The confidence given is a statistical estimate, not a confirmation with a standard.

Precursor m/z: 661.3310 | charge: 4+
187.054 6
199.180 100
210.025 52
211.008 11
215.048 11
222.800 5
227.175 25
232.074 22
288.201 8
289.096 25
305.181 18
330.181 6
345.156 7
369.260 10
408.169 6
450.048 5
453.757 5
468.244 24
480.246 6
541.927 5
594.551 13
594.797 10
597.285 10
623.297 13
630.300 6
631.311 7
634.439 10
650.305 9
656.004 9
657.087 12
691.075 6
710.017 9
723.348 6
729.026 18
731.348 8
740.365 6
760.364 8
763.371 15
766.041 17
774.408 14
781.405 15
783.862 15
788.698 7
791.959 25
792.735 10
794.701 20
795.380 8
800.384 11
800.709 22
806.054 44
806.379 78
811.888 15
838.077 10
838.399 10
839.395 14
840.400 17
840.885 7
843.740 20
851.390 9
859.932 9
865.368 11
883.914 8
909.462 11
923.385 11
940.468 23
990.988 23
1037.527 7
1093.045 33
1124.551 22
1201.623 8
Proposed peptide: IICQGFTGKQGTFHSQQALEYGTK (confidence 0.99)
Modifications: none; Molecular formula: C117H180N32O36S; Precursor error: -0.4 ppm; Intensity explained: 46%; Bonds covered: 15 of 23; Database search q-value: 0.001; Precursor neutral mass: 2641.295 Da; Stretches of unproven order: G8-F13, A18-L19, G22-K24
Identified fragments: {"a2": 199.18, "b2": 227.18, "CQ internal": 232.07, "CQG internal": 289.10, "y3": 305.18, "b3": 330.18, "ICQ internal": 345.16, "y4": 468.24, "y5": 597.29, "y11 2+": 631.31, "y19 3+": 710.02, "y20 3+": 729.03, "b7": 763.37, "y7": 781.41, "y22 3+": 806.05, "y15-NH3 2+": 839.40, "y23 3+": 843.74, "y8": 909.46, "y17 2+": 940.47, "y18 2+": 990.99, "y9": 1037.53, "y20 2+": 1093.05, "y10": 1124.55}

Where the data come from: The study's record names Homo sapiens and Mus musculus. Peptides were generated by digestion with trypsin. Measured on Q Exactive.